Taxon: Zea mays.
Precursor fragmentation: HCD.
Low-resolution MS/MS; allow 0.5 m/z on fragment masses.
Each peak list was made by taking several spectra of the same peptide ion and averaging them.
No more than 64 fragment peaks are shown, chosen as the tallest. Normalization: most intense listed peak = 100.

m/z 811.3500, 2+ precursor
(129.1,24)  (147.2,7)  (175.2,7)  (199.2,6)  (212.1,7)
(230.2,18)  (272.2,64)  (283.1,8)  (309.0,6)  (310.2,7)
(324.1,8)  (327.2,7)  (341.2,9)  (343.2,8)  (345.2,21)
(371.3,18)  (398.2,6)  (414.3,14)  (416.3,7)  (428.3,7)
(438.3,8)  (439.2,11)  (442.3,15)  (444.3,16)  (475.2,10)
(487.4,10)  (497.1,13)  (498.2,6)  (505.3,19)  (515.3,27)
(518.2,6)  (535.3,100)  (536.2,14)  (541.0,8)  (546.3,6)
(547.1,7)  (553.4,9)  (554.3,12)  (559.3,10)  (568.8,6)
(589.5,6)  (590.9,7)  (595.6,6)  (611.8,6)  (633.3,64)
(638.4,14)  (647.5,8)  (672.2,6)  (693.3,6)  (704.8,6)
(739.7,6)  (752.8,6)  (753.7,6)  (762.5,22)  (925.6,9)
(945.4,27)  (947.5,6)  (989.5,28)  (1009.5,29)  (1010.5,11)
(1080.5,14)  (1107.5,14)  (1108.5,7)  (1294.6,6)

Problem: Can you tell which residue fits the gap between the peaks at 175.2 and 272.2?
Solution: Measured gap 97.0 versus residue mass 97.1: a match to proline (P).

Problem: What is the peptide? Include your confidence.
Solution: TKDVAPDM[Oxidation]DPPS[Phospho]PR
Probability: 99%

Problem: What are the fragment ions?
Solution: 175.2 -> y1, 212.1 -> b2-H2O, 230.2 -> b2, 272.2 -> y2, 327.2 -> b3-H2O, 341.2 -> y3-H3PO4, 345.2 -> b3, 416.3 -> a4, 438.3 -> y4-H3PO4, 439.2 -> y3, 444.3 -> b4, 487.4 -> a5, 505.3 -> y9-H3PO4²⁺, 515.3 -> b5, 518.2 -> y4-H2O, 535.3 -> y5-H3PO4, 536.2 -> y4, 541.0 -> y10-H3PO4²⁺, 554.3 -> y9²⁺, 633.3 -> y5, 762.5 -> prec-H3PO4²⁺, 989.5 -> b9, 1009.5 -> y9-H3PO4, 1080.5 -> y10-H3PO4, 1107.5 -> y9, 1108.5 -> y9 iso1, 1294.6 -> y12-H3PO4

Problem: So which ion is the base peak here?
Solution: m/z 535.3 is due to y5-H3PO4, that is, the last 5 residues (PPSPR), charge 1+ after loss of phosphoric acid.

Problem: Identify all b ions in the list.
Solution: b2, b3, b4, b5 and b9.

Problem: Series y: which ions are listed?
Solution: y1, y2, y3, y4, y5 and y9.